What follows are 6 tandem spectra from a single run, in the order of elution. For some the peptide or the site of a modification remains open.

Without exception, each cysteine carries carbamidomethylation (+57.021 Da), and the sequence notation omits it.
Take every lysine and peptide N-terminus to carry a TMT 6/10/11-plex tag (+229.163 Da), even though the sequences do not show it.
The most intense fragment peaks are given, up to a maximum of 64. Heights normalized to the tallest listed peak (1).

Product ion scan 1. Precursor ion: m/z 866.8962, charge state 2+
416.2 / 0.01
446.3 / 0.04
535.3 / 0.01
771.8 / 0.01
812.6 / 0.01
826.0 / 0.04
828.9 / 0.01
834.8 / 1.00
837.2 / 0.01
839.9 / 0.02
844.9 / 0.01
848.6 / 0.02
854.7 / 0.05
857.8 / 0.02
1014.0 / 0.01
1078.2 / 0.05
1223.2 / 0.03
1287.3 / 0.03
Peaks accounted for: 446.3 is y4; 416.2 is b2 +GE; 1287.3 is b9; 535.3 is a3; 857.8 is precursor-H2O++
Sequence: GEFM(+15.99)TCSNDATVR
P(correct): 0.60
Other contenders: another sequence or form, 0.40

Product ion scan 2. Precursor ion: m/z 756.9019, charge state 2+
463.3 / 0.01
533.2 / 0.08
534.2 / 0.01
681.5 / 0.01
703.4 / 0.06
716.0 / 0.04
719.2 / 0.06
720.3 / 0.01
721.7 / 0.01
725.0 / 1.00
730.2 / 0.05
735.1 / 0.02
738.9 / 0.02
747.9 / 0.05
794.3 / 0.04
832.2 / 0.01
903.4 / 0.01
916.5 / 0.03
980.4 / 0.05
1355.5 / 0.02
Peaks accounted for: 463.3 is y2 +SK; 681.5 is y4 +AM(+15.99); 794.3 is y5 +L; 980.4 is y7 +AD; 533.2 is b3 +STD; 719.2 is b5 +AD; 903.4 is b7 +LA; 747.9 is precursor-H2O++; 534.2 is b3 iso1; 720.3 is b5 iso1
Sequence: STDADLAM(+15.99)SK
P(correct): 0.99
Elemental formula: C57[13C]8H111N13[15N]2O23S
Monoisotopic mass: 1511.7907 Da
Protein: Bridging integrator 3 (BIN3, Q9NQY0)
Organism: Homo sapiens

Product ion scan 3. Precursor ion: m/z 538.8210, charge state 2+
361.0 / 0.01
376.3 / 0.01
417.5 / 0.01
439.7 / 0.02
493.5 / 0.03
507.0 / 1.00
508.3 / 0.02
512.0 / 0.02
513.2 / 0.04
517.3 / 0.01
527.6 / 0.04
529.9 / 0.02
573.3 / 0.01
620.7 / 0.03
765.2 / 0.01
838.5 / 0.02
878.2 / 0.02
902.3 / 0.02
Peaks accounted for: no ion series assigned
Sequence: M(+15.99)ALVLER
P(correct): 0.90
Elemental formula: C44[13C]4H86N11[15N]O13S
Monoisotopic mass: 1075.6263 Da
Protein: Triokinase/FMN cyclase (TKFC, Q3LXA3)
Organism: Homo sapiens

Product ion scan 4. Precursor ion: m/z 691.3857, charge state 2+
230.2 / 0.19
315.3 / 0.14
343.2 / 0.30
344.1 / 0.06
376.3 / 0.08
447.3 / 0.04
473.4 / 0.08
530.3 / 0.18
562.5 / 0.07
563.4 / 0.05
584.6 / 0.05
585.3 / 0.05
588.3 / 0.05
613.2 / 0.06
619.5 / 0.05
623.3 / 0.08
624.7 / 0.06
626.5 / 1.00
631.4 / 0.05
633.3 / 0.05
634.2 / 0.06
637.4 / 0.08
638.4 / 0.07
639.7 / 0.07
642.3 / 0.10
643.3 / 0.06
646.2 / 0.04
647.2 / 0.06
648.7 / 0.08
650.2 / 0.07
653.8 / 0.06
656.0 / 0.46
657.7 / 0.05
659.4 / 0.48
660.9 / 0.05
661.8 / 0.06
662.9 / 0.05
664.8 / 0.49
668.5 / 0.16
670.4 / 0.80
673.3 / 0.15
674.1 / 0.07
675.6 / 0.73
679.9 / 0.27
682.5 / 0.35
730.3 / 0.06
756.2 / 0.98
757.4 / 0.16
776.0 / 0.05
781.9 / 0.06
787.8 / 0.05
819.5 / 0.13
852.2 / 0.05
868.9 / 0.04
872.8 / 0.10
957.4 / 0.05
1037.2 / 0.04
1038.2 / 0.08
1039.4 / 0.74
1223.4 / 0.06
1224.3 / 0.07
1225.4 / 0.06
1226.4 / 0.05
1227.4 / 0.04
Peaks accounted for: 530.3 is y6; 659.4 is y7 +E; 756.2 is y8 +P; 1039.4 is y11 +PAD; 343.2 is b1 +I; 626.5 is b4 +PAD; 642.3 is y7-NH3; 315.3 is a1; 682.5 is precursor-H2O++; 757.4 is y8 iso1
Sequence: IPADPEAGGIGR
P(correct): 0.90
Elemental formula: C57[13C]4H101N16[15N]O19
Monoisotopic mass: 1380.7564 Da
Protein: DDB1- and CUL4-associated factor 5 (DCAF5, Q96JK2)
Organism: Homo sapiens

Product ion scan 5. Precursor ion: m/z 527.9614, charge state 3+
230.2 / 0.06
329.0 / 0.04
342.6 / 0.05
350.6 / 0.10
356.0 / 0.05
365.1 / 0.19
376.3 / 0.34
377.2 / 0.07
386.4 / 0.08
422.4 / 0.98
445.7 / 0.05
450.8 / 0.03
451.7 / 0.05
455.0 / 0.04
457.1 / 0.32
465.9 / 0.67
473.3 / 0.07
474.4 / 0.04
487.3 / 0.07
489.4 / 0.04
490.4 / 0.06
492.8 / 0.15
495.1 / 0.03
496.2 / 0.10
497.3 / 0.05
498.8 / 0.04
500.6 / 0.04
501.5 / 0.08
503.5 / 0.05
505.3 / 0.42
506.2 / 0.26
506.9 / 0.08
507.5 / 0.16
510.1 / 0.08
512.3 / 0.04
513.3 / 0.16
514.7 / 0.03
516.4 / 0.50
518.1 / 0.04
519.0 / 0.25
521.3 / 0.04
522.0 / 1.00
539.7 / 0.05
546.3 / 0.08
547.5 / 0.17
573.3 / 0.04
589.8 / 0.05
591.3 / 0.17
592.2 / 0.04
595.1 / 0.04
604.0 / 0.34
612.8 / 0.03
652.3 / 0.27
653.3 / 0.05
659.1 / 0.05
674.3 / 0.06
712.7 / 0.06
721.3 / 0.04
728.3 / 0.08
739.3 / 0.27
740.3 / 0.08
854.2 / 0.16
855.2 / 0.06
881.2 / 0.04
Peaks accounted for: 376.3 is y1 +K; 505.3 is y2 +E; 652.3 is y3 +F; 739.3 is y4 +S; 854.2 is y5 +D; 496.2 is y6++ +H; 490.4 is b2 +IF; 591.3 is b3 +T; 728.3 is b4 +H; 422.4 is b5++ +D; 465.9 is b6++ +S; 604.0 is b8++ +FE; 365.1 is y7+++ or b4++; 522.0 is precursor-H2O+++; 377.2 is y1 iso1; 592.2 is b3 iso1; 653.3 is y3 iso1; 740.3 is y4 iso1; 855.2 is y5 iso1
Sequence: IFTHDSFEK
P(correct): 0.99
Elemental formula: C68[13C]8H114N14[15N]2O20
Monoisotopic mass: 1580.8604 Da
Protein: tRNA (guanine(37)-N(1))-methyltransferase (TRMT5, Q32P41)
Organism: Homo sapiens

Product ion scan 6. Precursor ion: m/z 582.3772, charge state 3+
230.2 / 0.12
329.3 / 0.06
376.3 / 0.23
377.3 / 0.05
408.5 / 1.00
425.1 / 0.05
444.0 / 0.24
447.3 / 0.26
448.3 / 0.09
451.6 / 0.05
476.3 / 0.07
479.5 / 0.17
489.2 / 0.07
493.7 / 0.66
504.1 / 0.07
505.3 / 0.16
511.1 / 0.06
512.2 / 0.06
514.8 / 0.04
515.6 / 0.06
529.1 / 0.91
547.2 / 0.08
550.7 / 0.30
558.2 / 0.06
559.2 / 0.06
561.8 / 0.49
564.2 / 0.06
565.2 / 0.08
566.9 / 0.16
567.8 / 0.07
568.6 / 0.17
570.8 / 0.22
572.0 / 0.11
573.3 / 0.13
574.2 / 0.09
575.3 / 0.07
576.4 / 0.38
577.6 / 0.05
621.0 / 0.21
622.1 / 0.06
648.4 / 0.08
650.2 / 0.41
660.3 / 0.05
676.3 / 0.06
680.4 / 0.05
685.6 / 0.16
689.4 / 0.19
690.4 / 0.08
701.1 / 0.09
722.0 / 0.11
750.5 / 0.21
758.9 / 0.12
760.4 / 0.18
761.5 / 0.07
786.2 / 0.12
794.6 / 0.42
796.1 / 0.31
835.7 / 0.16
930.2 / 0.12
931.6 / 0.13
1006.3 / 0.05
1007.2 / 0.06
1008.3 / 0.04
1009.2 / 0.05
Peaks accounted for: 376.3 is y1 +K; 447.3 is y2 +A; 689.4 is y4 +IE; 760.4 is y5 +A; 408.5 is b3++ +KLD; 444.0 is b4++ +A; 493.7 is b5++ +V; 529.1 is b6++ +A; 650.2 is b8++ +IE; 685.6 is b9++ +A; 558.2 is y3-H2O; 570.8 is y9-H2O++; 377.3 is y1 iso1; 448.3 is y2 iso1; 690.4 is y4 iso1; 761.5 is y5 iso1
Sequence: KLDAVAIEAK
P(correct): 0.99
Elemental formula: C71[13C]12H144N15[15N]3O21
Monoisotopic mass: 1744.1067 Da
Protein: Ankyrin repeat- and BTB/POZ domain-containing protein 3 (ABTB3, A6QL63)
Organism: Homo sapiens

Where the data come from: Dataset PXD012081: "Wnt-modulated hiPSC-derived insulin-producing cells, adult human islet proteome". The origin of the sample is Homo sapiens. Experimental condition: run type: fraction series; material: hiPSC-derived pancreatic endocrine cells and adult pancreatic islets (mixed in TMT pool); extract: basic pH reversed-phase peptide fraction. The protease here was trypsin. The fragmentation method was CID, and the measurements were made on Orbitrap Fusion. Low-resolution MS/MS; allow 0.5 m/z on fragment masses.